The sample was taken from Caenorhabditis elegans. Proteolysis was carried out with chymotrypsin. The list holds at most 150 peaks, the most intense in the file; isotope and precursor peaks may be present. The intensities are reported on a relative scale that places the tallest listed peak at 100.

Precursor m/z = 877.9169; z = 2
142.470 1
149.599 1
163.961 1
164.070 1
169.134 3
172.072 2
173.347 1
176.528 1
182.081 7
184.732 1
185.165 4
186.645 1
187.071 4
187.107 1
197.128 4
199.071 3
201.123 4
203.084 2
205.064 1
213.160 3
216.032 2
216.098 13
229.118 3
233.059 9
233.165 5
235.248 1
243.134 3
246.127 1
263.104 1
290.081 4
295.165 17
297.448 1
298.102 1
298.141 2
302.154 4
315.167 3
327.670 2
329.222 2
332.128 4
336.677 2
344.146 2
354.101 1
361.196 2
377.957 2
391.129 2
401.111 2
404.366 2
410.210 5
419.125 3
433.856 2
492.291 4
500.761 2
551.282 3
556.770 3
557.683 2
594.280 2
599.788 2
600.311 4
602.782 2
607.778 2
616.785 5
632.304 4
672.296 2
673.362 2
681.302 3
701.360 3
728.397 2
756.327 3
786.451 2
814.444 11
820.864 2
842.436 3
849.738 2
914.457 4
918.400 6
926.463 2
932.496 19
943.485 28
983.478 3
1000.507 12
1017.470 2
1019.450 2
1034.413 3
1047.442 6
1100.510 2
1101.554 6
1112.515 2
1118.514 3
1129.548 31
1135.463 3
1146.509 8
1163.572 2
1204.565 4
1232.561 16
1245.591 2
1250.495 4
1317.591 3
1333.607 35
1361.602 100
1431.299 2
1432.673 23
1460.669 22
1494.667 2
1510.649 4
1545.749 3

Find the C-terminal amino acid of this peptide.
Tyrosine, symbol Y.

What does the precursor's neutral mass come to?
Multiplying (m/z − 1.00728) by 2 gives a neutral mass of 1753.819 Da.

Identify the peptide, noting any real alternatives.
TNVERTLEGECEVLY [0.99]

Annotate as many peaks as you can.
182.081 y1 +Y, 295.165 y2 +L, 216.098 b2 +TN, 315.167 b3 +V, 600.311 b5 +ER, 701.360 b6 +T, 814.444 b7 +L, 943.485 b8 +E, 1000.507 b9 +G, 500.761 b9^2, 1129.548 b10 +E, 1232.561 b11 +C, 616.785 b11^2, 1361.602 b12 +E, 681.302 b12^2, 1460.669 b13 +V, 164.070 y1-H2O, 199.071 b2-NH3, 298.141 b3-NH3, 926.463 b8-NH3, 983.478 b9-NH3, 1112.515 b10-NH3, 556.770 b10-NH3^2, 607.778 b11-H2O^2, 672.296 b12-H2O^2, 673.362 a6, 786.451 a7, 1101.554 a10, 1204.565 a11, 1333.607 a12, 1432.673 a13, 185.165 int(VL-CO), 187.071 int(EG), 201.123 int(VE-CO), 205.064 int(EC-CO), 213.160 int(VL), 229.118 int(VE), 233.059 int(EC), 243.134 int(LE), 290.081 int(GEC), 332.128 int(CEV), 419.125 int(EGEC)

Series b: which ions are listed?
b2, b3, b5, b6, b7, b8, b9, b10, b11, b12 and b13.

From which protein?
Vitellogenin-6 (vit-6, P18948), residues 182 to 196.

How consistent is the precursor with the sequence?
m/z calculated: 877.9169. Resulting error: 0.0 ppm.